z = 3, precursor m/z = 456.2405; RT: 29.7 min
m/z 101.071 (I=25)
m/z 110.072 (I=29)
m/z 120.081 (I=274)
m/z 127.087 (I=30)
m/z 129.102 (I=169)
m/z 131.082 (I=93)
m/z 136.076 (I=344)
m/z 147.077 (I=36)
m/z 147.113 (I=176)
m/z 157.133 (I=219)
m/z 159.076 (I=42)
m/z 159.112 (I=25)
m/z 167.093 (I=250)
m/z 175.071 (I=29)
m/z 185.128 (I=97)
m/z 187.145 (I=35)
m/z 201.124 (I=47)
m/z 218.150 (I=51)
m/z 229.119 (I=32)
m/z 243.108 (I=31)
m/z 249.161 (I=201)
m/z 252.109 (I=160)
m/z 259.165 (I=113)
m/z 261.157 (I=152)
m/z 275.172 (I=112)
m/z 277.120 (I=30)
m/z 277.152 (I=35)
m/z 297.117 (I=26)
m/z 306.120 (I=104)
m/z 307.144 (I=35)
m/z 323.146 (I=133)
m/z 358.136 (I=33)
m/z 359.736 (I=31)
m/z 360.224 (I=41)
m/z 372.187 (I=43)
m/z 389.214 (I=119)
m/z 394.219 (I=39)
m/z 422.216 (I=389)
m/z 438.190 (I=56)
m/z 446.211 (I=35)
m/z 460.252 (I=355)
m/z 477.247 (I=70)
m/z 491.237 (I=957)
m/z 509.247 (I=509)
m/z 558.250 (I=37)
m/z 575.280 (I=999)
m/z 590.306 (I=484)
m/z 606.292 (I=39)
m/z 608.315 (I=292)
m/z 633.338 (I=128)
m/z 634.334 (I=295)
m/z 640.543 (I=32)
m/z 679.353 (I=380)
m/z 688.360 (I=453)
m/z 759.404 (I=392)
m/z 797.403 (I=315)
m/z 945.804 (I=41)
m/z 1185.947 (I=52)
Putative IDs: {"(cam)-HGAVSVALDANGAK": "40%", "H(cam)GAVSVALDANGAK": "35%"}
The site of the modification is ambiguous.
Precursor neutral mass: 1365.700 Da
Fragment assignments (top candidate): 575.280 -> y6, 491.237 -> b5-H2O, 509.247 -> b5, 590.306 -> b6-H2O, 688.360 -> y7, 759.404 -> y8, 422.216 -> b4, 679.353 -> b7, 460.252 -> y5, 608.315 -> b6, 167.093 -> a1, 157.133 -> internal AL-CO, 147.113 -> y1, 129.102 -> y1-H2O, 252.109 -> b2, 323.146 -> b3, 389.214 -> y4, 275.172 -> y3, 185.128 -> internal AL, 218.150 -> y2, 201.124 -> y2-NH3, 372.187 -> y4-NH3, 394.219 -> a4, 558.250 -> y6-NH3, 358.136 -> internal DANG, 229.119 -> internal LD, 243.108 -> internal ANG, 110.072 -> imm. H

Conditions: This sample is of Paramecium tetraurelia origin. The protease here was trypsin. Spectrometer: timsTOF Pro 2.